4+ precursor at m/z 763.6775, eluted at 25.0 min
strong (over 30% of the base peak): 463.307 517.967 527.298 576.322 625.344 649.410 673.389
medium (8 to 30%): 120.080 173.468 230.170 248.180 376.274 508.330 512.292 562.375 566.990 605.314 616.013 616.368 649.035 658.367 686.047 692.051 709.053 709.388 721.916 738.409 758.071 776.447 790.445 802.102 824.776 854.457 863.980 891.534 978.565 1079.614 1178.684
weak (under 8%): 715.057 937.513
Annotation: 376.274 is y1; 463.307 is y2; 562.375 is y3; 649.410 is y4; 891.534 is y6; 978.565 is y7; 1079.614 is y8; 1178.684 is y9; 508.330 is b5^2; 616.368 is b7^2; 673.389 is b8^2; 721.916 is b9^2; 790.445 is b10^2; 527.298 is b10^3; 863.980 is b11^2; 576.322 is b11^3; 937.513 is b12^2; 625.344 is b12^3; 658.367 is b13^3; 692.051 is b14^3; 120.080 is imm. F; 230.170 is intact tag
Shortlist: {"[TMT6plex]-LK[TMT6plex]ESVSENPHFFVTSELSVSK[TMT6plex]": "confident"}
Modifications: a TMT 6/10/11-plex tag on the N-terminus, a TMT 6/10/11-plex tag on K2 and a TMT 6/10/11-plex tag on K21; Elemental formula: C130[13C]12H226N29[15N]3O41; Theoretical neutral mass: 3050.6897 Da; Mass error: -2.9 ppm; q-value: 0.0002; Protein: Dihydrolipoyllysine-residue acetyltransferase component of pyruvate dehydrogenase complex, mitochondrial (CTHT_0032020, G0S4X6); Organism: Chaetomium thermophilum; Measured neutral mass: 3050.681 Da; Order not shown by the fragments: L1-V5, S6-E7, E16-L17

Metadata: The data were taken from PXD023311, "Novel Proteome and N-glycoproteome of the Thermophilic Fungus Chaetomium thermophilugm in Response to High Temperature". Organism of origin: Thermochaetoides thermophila. Experimental condition: strain: CGMCC 3.17990; material: mycelium; medium: CCM medium; time: 3 days growth; temperature: 30, 50 and 55 °C mixed in one TMT set; fraction: 10. Digestion of the proteins employed trypsin. Mass spectrometer: Q Exactive Plus. Fragmentation method: HCD.